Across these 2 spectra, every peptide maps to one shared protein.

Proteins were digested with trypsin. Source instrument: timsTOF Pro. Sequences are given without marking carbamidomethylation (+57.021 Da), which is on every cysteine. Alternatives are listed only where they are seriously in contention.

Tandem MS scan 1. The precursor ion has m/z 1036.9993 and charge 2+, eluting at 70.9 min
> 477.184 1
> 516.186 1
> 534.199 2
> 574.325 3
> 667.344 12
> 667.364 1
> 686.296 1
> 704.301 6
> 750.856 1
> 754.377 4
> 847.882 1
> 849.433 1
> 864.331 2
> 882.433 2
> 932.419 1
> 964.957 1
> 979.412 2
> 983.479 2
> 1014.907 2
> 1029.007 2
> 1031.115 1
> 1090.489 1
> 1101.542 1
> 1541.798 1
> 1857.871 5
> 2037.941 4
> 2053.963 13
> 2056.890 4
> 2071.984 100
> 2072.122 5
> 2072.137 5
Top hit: SGACGTGLCLLTQSPPYYK
Confidence: 0.90
Other candidates: nothing close
Explained peaks: 667.344 -> y5, 704.301 -> b8, 1857.871 -> y16, 754.377 -> y6, 882.433 -> y7, 534.199 -> b6, 864.331 -> b9, 983.479 -> y8, 1090.489 -> b11, 964.957 -> y17^2, 686.296 -> b8-18, 849.433 -> y15^2, 516.186 -> b6-18

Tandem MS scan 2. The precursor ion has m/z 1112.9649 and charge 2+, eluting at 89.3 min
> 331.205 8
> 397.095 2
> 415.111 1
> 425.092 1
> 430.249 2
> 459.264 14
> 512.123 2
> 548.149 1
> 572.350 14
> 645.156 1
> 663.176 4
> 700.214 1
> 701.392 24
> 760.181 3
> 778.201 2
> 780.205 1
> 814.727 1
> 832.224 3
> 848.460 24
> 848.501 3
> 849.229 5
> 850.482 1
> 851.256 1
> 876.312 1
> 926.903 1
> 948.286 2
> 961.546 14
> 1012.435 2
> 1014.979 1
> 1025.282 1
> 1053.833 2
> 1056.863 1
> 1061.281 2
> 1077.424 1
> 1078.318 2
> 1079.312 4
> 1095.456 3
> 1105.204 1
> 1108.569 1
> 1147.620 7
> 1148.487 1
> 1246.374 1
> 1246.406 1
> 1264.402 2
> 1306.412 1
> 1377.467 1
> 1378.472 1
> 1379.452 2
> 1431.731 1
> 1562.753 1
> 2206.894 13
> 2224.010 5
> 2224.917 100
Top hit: DSDDDDDANDWLFELQGVR
Confidence: 0.99
Other candidates: nothing close
Explained peaks: 2224.917 -> parent, 848.460 -> y7, 701.392 -> y6, 572.350 -> y5, 459.264 -> y4, 961.546 -> y8, 331.205 -> y3, 1147.620 -> y9, 849.229 -> b8, 663.176 -> b6, 760.181 -> b7-18, 1264.402 -> b11, 778.201 -> b7, 1078.318 -> b10, 1061.281 -> b10-17, 1562.753 -> y13, 645.156 -> b6-18, 1378.472 -> b12 isotope, 1246.374 -> b11-18, 1377.467 -> b12, 548.149 -> b5, 415.111 -> b4-18

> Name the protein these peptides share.
trypsin (LOC113057136, A0A6P6L670, Carassius auratus).

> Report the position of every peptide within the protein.
DSDDDDDANDWLFELQGVR (95-113), SGACGTGLCLLTQSPPYYK (156-174).

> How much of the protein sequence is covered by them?
Coverage by residue: 38 of 634 (6%).